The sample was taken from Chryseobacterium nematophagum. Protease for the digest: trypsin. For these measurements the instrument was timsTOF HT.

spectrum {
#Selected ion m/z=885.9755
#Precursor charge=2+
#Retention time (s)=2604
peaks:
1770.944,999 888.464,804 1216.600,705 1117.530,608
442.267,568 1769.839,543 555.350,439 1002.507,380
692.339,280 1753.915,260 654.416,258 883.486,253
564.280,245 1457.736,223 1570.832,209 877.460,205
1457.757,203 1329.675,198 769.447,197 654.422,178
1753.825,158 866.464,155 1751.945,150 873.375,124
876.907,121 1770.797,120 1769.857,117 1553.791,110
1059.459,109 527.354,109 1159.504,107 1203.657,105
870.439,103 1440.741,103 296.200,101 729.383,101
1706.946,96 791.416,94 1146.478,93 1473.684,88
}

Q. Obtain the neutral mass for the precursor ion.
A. The calculation (m/z − 1.00728) × 2 returns 1769.936 Da.

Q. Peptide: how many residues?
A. The peptide is 16 residues long.

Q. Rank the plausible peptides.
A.
- LSLQIVDNPVQNGM(+15.99)VK	99%

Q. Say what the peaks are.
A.
296.200	b(3)-H2O
442.267	b(4)
527.354	a(5)
555.350	b(5)
564.280	y(5)
654.416	b(6)
692.339	y(6)
729.383	y(13)^2+
769.447	b(7)
791.416	y(7)
866.464	b(8)-NH3
877.460	precursor-NH3^2+
883.486	b(8)
888.464	y(8)
1002.507	y(9)
1117.530	y(10)
1216.600	y(11)
1329.675	y(12)
1457.736	y(13)
1553.791	y(14)-NH3
1570.832	y(14)
1770.944	precursor

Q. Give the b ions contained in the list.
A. b4, b5, b6, b7 and b8.

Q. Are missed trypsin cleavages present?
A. None were missed.

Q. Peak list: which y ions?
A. y5, y6, y7, y8, y9, y10, y11, y12, y13 and y14.